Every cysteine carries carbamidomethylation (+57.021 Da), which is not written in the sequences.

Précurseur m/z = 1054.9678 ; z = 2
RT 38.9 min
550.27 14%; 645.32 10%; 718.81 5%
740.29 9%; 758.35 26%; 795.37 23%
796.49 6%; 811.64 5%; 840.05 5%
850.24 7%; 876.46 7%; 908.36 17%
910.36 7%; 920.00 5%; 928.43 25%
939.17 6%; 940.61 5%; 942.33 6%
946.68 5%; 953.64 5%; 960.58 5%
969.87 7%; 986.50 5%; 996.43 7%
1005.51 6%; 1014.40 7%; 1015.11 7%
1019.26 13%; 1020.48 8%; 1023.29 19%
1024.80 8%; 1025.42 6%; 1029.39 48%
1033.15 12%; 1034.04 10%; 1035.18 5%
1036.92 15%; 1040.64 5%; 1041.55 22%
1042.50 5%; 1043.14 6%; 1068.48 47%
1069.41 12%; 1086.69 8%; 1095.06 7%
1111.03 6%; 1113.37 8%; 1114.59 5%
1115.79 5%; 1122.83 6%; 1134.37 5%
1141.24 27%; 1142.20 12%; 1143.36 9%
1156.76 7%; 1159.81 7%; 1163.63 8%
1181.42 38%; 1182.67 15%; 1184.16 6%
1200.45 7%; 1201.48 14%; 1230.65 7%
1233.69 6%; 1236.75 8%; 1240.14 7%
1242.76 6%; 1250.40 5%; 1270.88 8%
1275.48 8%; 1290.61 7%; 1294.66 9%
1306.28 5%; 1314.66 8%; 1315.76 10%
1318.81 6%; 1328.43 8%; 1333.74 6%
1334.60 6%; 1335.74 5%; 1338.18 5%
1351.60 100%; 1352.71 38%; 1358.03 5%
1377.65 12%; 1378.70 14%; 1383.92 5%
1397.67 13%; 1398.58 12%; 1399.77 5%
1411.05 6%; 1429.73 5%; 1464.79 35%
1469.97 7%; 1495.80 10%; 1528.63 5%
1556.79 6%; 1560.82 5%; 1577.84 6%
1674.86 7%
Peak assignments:
  1351.60 y11
  1068.48 y8
  1352.71 y11+i
  1181.42 y9
  1464.79 y12
  758.35 b7
  928.43 b9
  795.37 y6
  1041.55 b10
  908.36 y7
  1201.48 b11
  550.27 y4
  1069.41 y8+i
  645.32 b6
  1294.66 y10
  740.29 b7-H2O
  1314.66 b12
  1674.86 b15
  910.36 b9-H2O
  796.49 y6+i
  1577.84 y13
  1560.82 y13-NH3
  1042.50 b10+i
Best match: DDDGELIGLLCLNMDCQK
Chance of being right: 0.99
Calculated monoisotopic mass: 2107.9224 Da | Cleavages seen: 10 of 17 | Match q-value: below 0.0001 | Measured neutral mass: 2107.921 Da | Order not fixed by the main ion series: D1-E5, N13-M14, C16-K18

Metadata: The sample analysed here came from Eubacterium limosum. The sample: strain: ATCC 8486; material: cells; medium: defined medium with 50 mM proline betaine; treatment: growth substrate proline betaine. Peptides were generated by digestion with trypsin. The experiment used Orbitrap Fusion as its mass spectrometer. Fragment masses are of low resolution, good to about 0.5 m/z.